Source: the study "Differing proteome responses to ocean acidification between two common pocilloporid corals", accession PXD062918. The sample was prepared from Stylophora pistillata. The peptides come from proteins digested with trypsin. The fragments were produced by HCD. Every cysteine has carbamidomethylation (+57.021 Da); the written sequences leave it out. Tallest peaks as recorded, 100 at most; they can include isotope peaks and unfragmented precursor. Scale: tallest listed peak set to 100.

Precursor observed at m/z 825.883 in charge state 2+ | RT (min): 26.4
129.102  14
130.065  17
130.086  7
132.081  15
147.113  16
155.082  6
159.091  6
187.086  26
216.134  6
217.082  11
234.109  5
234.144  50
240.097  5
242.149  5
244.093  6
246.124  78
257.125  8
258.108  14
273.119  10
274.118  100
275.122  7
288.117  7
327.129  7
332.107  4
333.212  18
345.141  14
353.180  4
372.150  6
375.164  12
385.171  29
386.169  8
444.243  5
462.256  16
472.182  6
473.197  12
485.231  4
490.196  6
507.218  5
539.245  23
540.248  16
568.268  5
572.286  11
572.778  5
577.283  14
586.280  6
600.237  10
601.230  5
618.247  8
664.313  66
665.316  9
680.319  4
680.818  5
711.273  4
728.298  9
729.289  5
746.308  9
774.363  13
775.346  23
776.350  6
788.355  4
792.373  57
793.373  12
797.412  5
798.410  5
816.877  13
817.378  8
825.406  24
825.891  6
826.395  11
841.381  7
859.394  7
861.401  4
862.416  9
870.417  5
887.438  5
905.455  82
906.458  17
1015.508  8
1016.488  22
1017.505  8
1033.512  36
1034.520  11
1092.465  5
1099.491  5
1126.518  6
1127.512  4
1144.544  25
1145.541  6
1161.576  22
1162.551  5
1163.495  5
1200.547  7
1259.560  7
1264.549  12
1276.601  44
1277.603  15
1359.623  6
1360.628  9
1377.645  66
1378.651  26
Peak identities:
147.113	y1 +K
234.144	y2 +S
333.212	y3 +V
462.256	y4 +E
577.283	y5 +D
664.313	y6 +S
792.373	y7 +Q
905.455	y8 +L
1033.512	y9 +Q
1161.576	y10 +Q
1276.601	y11 +D
1377.645	y12 +T
274.118	b2 +SW
375.164	b3 +T
490.196	b4 +D
618.247	b5 +Q
746.308	b6 +Q
859.394	b7 +L
129.102	y1-H2O
130.086	y1-NH3
216.134	y2-H2O
444.243	y4-H2O
774.363	y7-H2O
775.346	y7-NH3
887.438	y8-H2O
1015.508	y9-H2O
1016.488	y9-NH3
1144.544	y10-NH3
572.286	y10-H2O(2+)
572.778	y10-NH3(2+)
1259.560	y11-NH3
1359.623	y12-H2O
1360.628	y12-NH3
680.319	y12-H2O(2+)
680.818	y12-NH3(2+)
472.182	b4-H2O
600.237	b5-H2O
601.230	b5-NH3
728.298	b6-H2O
729.289	b6-NH3
841.381	b7-H2O
246.124	a2
816.877	precursor-H2O(2+)
217.082	internal TD
242.149	internal QL
244.093	internal DQ
257.125	internal QQ
327.129	internal TDQ-H2O
332.107	internal SDE
345.141	internal TDQ
372.150	internal DQQ
473.197	internal TDQQ
485.231	internal DQQL
159.091	Imm-W
275.122	b2 iso1
665.316	y6 iso1
776.350	y7-NH3 iso1
793.373	y7 iso1
817.378	precursor-H2O(2+) iso1
906.458	y8 iso1
1034.520	y9 iso1
1145.541	y10-NH3 iso1
1277.603	y11 iso1
1378.651	y12 iso1
Leading candidate: SWTDQQLQSDEVSK
Reliability: 99%
Molecular formula: C69H107N19O28
Calculated monoisotopic mass: 1649.7533 Da
Bond coverage: 12 of 13
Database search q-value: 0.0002
Species: Stylophora pistillata